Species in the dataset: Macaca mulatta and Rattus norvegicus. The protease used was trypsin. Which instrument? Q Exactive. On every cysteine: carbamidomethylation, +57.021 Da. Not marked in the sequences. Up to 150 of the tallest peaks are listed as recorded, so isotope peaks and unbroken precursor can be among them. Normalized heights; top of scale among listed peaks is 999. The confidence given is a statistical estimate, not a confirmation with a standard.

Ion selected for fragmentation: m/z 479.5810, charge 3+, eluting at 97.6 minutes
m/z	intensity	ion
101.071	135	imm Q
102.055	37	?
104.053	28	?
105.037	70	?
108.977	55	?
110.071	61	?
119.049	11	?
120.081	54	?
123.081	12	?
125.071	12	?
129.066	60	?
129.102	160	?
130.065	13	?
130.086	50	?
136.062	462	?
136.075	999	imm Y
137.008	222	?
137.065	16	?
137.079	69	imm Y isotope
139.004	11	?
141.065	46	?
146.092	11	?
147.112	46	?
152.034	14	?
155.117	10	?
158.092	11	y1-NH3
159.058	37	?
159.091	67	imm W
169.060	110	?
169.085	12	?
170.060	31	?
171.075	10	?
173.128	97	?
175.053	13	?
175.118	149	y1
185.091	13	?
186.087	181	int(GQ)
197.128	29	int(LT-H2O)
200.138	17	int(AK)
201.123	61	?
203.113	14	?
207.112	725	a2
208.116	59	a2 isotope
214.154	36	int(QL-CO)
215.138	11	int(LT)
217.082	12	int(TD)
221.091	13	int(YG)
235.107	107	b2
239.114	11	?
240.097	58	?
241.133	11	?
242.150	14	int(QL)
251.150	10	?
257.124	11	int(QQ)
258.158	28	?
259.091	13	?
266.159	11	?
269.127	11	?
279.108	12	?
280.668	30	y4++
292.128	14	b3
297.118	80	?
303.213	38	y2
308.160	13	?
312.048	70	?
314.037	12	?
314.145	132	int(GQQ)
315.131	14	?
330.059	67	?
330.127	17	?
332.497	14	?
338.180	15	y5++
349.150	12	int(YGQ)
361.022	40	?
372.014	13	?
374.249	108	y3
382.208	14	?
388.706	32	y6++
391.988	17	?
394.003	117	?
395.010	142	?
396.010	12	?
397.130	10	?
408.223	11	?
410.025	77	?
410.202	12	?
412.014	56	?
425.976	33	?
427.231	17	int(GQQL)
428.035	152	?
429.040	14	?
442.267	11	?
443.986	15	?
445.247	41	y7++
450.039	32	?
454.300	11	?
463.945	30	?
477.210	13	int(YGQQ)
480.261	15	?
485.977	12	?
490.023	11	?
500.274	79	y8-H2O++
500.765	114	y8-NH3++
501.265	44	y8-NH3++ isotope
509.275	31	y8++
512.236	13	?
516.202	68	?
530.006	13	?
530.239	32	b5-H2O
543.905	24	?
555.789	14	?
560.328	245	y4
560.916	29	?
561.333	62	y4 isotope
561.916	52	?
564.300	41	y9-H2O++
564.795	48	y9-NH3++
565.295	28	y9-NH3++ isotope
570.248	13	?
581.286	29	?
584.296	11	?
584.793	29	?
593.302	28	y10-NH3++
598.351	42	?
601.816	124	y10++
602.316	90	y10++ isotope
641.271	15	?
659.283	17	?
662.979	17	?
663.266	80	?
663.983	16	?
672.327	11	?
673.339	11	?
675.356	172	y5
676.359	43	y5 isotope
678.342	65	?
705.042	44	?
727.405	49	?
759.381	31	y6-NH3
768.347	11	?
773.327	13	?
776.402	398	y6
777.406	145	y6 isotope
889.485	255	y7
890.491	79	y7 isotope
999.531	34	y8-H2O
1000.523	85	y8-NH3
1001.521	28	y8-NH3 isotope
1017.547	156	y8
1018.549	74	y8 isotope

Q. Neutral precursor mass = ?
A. 1435.721 Da, found by subtracting 1.00728 from the m/z and multiplying the difference by 3.

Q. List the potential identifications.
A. AYGQQLTDWAKR
ID confidence: 0.99